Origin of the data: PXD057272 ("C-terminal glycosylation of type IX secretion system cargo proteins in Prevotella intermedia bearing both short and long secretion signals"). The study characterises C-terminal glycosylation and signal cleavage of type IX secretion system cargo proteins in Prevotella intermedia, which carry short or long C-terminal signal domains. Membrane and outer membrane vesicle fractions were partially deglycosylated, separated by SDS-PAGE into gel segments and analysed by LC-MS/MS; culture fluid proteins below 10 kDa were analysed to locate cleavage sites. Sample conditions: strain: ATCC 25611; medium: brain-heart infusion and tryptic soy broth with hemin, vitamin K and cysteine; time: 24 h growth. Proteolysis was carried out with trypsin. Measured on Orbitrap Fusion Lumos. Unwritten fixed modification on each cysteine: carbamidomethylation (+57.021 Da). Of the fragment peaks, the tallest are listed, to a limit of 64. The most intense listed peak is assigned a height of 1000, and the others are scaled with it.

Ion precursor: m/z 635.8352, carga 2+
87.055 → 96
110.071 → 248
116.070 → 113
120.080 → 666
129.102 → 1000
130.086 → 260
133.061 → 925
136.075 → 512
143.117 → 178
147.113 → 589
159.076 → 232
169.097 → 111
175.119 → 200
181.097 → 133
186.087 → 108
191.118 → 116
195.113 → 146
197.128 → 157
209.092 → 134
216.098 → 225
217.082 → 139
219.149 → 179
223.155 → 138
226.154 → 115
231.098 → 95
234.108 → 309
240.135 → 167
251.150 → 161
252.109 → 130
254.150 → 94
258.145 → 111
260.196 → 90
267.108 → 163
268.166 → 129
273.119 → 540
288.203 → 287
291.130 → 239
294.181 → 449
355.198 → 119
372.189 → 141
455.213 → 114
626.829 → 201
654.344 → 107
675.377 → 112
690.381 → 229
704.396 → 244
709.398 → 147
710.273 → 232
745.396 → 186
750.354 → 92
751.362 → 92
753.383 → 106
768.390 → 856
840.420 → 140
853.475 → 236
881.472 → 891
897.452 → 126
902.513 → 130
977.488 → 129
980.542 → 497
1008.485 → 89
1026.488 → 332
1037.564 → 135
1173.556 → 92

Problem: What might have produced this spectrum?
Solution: KPELDANIVGTN (confidence 0.99)

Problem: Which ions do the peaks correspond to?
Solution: 87.055 immonium N, 133.061 y1, 216.098 y2-H2O, 217.082 y2-NH3, 226.154 b2, 234.108 y2, 240.135 internal-VGT-H2O, 258.145 internal-VGT, 273.119 y3-H2O, 291.130 y3, 355.198 b3, 372.189 y4-H2O, 455.213 internal-PELD, 626.829 parent-H2O++, 654.344 b6, 751.362 b7-NH3, 768.390 b7, 853.475 a8, 881.472 b8, 980.542 b9, 1037.564 b10

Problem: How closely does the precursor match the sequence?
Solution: Since the calculated m/z is 635.8355, the error works out to -0.5 ppm.

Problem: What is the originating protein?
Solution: Small ribosomal subunit protein uS3 (rpsC, A0A1P8JJP2), residues 107 to 118; it is shared, with other genes numbering 1.

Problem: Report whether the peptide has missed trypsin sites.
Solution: No site was missed.